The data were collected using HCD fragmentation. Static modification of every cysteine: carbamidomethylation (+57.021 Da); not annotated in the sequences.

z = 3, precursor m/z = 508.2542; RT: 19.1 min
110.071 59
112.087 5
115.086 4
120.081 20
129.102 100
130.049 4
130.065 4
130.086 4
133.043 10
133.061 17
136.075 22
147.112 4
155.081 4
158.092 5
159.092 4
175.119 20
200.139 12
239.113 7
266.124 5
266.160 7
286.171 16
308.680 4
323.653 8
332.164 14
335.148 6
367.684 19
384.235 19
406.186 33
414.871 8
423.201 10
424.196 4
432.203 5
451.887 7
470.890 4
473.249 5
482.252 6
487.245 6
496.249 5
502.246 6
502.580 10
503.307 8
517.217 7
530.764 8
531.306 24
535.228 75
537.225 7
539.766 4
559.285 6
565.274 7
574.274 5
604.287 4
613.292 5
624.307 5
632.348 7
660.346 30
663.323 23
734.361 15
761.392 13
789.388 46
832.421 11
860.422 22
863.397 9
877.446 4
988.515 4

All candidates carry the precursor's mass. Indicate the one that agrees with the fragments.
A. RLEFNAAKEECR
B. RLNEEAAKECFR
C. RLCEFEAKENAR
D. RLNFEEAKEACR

The answer is D.

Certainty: 0.99
Peaks accounted for: imm. R-NH3 = 112.087, imm. F = 120.081, imm. C(cam) = 133.043, y1-NH3 = 158.092, y1 = 175.119, int(AK) = 200.139, y5-NH3^2 = 323.653, y5^2 = 332.164, y2 = 335.148, y6^2 = 367.684, b3 = 384.235, y3 = 406.186, y7-H2O^2 = 423.201, y7^2 = 432.203, precursor-H2O^3 = 502.246, precursor-NH3^3 = 502.580, a4 = 503.307, y4-H2O = 517.217, b4 = 531.306, y4 = 535.228, b9^2 = 559.285, a5 = 632.348, b5 = 660.346, y5 = 663.323, y6 = 734.361, a6 = 761.392, b6 = 789.388, b7 = 860.422, y7 = 863.397, b8 = 988.515